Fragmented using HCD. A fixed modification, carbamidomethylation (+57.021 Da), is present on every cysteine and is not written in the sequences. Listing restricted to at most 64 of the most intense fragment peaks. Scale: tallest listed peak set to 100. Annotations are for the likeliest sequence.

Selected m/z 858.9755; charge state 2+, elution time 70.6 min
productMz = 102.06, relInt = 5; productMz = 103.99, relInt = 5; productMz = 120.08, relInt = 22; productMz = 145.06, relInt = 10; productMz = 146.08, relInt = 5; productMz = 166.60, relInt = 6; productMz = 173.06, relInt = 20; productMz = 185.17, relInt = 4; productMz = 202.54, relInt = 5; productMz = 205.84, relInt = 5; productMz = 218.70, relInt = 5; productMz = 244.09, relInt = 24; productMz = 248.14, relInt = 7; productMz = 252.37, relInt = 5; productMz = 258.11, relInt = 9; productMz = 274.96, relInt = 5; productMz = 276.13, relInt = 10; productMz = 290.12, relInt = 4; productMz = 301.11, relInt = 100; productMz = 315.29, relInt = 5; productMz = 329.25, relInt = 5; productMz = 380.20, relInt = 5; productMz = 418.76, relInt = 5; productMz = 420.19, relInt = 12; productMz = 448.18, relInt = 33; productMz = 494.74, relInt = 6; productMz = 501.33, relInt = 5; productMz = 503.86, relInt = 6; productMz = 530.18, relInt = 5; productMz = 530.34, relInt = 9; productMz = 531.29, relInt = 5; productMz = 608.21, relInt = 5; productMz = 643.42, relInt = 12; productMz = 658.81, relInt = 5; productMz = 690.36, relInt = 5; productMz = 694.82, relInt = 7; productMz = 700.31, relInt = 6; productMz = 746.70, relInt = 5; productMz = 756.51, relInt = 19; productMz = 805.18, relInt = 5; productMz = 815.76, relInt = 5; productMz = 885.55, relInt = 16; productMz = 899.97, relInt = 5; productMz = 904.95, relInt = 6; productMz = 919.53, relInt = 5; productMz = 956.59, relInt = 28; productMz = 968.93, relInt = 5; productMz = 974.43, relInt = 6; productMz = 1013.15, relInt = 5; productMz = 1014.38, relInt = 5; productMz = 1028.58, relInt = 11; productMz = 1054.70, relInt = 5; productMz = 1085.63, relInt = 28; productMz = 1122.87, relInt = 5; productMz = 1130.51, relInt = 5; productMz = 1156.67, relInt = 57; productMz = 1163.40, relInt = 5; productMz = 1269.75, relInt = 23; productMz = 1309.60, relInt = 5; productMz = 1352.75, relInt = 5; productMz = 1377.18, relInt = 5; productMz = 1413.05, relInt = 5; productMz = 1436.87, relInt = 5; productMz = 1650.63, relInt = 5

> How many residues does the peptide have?
Its length is 15 residues.

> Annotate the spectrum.
y4: 530.34
y5: 643.42
y6: 756.51
y7: 885.55
y8: 956.59
y9: 1085.63
y10: 1156.67
y11: 1269.75
b1: 173.06
b2: 244.09
b3: 301.11
b4: 448.18
a1: 145.06
a4: 420.19
int(AGF): 276.13
Imm-E: 102.06
Imm-F: 120.08

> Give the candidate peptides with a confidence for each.
[Carbamyl]-EAGFLAEAELLNLRK (0.99)

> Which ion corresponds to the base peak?
Peak m/z 301.11 -> b3: the first 3 residues (EAG), charge 1+.